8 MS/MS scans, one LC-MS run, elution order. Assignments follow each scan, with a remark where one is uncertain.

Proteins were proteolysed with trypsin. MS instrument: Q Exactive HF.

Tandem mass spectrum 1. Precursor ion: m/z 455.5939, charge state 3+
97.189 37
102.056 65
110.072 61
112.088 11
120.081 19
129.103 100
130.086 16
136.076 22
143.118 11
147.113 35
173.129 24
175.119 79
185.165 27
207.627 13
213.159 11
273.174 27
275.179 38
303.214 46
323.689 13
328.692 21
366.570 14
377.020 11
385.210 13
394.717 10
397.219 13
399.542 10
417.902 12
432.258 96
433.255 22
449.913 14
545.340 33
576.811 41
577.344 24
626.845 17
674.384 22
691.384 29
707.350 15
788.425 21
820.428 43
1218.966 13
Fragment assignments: 102.056 is imm(E), 110.072 is imm(H), 112.088 is imm(R-NH3), 175.119 is y1, 185.165 is a2, 207.627 is y3-H2O²⁺, 213.159 is b2, 273.174 is y4²⁺, 303.214 is y2, 328.692 is y5-H2O²⁺, 394.717 is y6²⁺, 417.902 is y10³⁺, 432.258 is y3, 449.913 is parent-NH3³⁺, 545.340 is y4, 576.811 is y9²⁺, 577.344 is b5, 674.384 is y5, 691.384 is b6, 788.425 is y6, 820.428 is b7
Peptide call: LVH[Carbamidomethyl]AVNEIEKR
Confidence: 70%
Other candidates: anything else (30%)

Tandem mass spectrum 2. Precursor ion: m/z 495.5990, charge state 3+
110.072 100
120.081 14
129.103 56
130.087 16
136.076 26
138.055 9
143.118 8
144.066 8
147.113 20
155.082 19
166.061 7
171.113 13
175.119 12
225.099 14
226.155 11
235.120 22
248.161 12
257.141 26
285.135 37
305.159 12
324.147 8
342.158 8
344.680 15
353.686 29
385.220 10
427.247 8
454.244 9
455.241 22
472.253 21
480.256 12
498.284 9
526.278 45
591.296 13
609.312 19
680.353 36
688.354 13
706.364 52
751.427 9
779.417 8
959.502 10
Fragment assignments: 110.072 is imm(H), 120.081 is imm(F), 129.103 is y1-H2O, 130.087 is y1-NH3, 143.118 is GL-CO internal, 147.113 is y1, 155.082 is PG internal, 171.113 is GL internal, 225.099 is HS internal, 235.120 is PH internal, 248.161 is y2, 257.141 is a2, 285.135 is b2, 305.159 is y5²⁺, 324.147 is b3-H2O, 342.158 is b3, 344.680 is y6-H2O²⁺, 353.686 is y6²⁺, 385.220 is y3, 427.247 is a4, 454.244 is y4-H2O, 455.241 is b4, 472.253 is y4, 480.256 is y9²⁺, 498.284 is a5, 526.278 is b5, 591.296 is y5-H2O, 609.312 is y5, 680.353 is b7, 688.354 is y6-H2O, 706.364 is y6, 751.427 is a8, 779.417 is b8, 959.502 is y9
Peptide call: HFGLAPGVPHSHTK
Confidence: 99%

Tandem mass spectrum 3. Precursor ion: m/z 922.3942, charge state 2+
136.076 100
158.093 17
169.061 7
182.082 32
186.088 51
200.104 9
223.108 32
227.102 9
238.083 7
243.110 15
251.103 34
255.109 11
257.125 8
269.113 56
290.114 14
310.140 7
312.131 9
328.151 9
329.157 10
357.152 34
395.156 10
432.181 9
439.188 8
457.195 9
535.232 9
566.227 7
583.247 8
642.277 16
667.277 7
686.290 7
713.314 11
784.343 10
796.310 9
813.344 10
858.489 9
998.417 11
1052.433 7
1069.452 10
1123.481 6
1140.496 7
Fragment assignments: 136.076 is imm(Y), 158.093 is a2, 169.061 is b2-NH3, 182.082 is y1, 186.088 is b2, 200.104 is QA internal, 227.102 is PE internal, 243.110 is b3, 251.103 is y2-H2O, 257.125 is GQA internal, 269.113 is y2, 310.140 is PET-H2O internal, 328.151 is PET internal, 329.157 is a4, 357.152 is b4, 395.156 is GSYS internal, 432.181 is y3, 457.195 is PETE internal, 566.227 is b6-NH3, 583.247 is b6, 642.277 is PETEGQ internal, 667.277 is b7-NH3, 686.290 is y6-H2O, 796.310 is b8-NH3, 813.344 is b8, 998.417 is b10, 1052.433 is b11-NH3, 1069.452 is b11, 1123.481 is b12-NH3, 1140.496 is b12
Peptide call: NAGNPETEGQAAQGSYSY
Confidence: 99%

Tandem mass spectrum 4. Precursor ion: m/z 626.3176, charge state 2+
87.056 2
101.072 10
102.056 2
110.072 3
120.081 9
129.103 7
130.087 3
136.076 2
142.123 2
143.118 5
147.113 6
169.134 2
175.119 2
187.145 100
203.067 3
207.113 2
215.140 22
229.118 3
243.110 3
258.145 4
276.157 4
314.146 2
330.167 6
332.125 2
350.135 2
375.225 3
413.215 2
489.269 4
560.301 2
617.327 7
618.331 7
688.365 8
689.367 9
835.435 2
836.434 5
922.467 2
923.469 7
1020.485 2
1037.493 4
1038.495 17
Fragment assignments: none
Peptide call: not identified

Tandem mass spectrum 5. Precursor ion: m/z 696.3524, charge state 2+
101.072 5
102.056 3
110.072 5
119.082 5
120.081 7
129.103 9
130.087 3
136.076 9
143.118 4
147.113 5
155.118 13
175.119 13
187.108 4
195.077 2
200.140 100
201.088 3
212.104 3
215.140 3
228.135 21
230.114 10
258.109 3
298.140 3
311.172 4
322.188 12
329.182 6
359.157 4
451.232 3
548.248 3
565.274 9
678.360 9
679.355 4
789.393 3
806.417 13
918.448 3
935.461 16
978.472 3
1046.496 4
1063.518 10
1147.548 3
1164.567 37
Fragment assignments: 101.072 is imm(Q), 102.056 is imm(E), 120.081 is imm(F), 175.119 is y1, 200.140 is a2, 212.104 is TQ-H2O internal, 215.140 is IT internal, 228.135 is b2, 230.114 is TQ internal, 258.109 is QE internal, 311.172 is b3-H2O, 322.188 is y2, 329.182 is b3, 359.157 is TQE internal, 451.232 is y3, 548.248 is y4-NH3, 565.274 is y4, 678.360 is y5, 789.393 is y6-NH3, 806.417 is y6, 935.461 is y7, 1046.496 is y8-NH3, 1063.518 is y8, 1147.548 is y9-NH3, 1164.567 is y9
Peptide call: [Carbamidomethyl]-GITQEQLNEFR
Confidence: 65%
Other candidates: anything else (35%)

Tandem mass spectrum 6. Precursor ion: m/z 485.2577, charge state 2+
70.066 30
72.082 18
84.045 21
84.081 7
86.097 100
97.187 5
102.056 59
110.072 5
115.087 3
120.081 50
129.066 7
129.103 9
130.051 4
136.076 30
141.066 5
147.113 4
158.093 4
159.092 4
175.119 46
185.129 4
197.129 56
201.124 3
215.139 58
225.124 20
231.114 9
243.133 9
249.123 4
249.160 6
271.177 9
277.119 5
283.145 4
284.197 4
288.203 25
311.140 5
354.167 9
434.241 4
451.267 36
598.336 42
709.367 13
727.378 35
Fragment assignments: none
Peptide call: none found

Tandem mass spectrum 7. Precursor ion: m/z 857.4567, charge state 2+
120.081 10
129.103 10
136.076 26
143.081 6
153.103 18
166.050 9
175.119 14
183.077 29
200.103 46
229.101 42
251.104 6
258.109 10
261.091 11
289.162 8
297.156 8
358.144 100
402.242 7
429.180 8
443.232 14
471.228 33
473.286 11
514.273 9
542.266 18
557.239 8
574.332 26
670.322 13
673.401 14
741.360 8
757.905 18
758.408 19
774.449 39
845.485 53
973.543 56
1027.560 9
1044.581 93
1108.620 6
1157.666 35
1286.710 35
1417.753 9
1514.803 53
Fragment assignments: 175.119 is y1, 200.103 is b2, 229.101 is PM internal, 261.091 is ME internal, 289.162 is y2, 297.156 is b3, 358.144 is PME internal, 429.180 is APME internal, 471.228 is PMEI internal, 473.286 is y4, 542.266 is PMEIA internal, 557.239 is b5, 574.332 is y5, 670.322 is b6, 673.401 is y6, 741.360 is b7, 757.905 is y14²⁺, 758.408 is y14²⁺ isotope, 774.449 is y7, 845.485 is y8, 973.543 is y9, 1027.560 is y10-NH3, 1044.581 is y10, 1157.666 is y11, 1286.710 is y12, 1417.753 is y13, 1514.803 is y14
Peptide call: [Carbamidomethyl]-AAPMEIAQATVTALNR
Confidence: 70%
Other candidates: anything else (30%)

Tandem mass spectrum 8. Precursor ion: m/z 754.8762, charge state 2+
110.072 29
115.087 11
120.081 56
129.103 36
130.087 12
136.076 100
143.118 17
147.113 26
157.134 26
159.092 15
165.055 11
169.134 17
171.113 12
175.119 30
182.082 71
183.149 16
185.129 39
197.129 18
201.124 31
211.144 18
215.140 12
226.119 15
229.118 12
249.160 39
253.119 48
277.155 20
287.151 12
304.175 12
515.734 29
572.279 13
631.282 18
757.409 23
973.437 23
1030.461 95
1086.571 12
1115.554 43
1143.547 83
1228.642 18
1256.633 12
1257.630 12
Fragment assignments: 120.081 is imm(F), 136.076 is imm(Y), 143.118 is GI-CO internal, 157.134 is IA-CO internal, 171.113 is GI internal, 182.082 is y1, 185.129 is IA internal, 201.124 is DL-CO internal, 229.118 is DL internal, 253.119 is y2, 287.151 is b2-NH3, 304.175 is b2, 515.734 is b9²⁺, 572.279 is b10²⁺, 631.282 is b5, 973.437 is b8, 1030.461 is b9, 1115.554 is a10, 1143.547 is b10, 1228.642 is a11, 1256.633 is b11, 1257.630 is b11 isotope
Peptide call: FRPDDLNDGIIAY
Confidence: 99%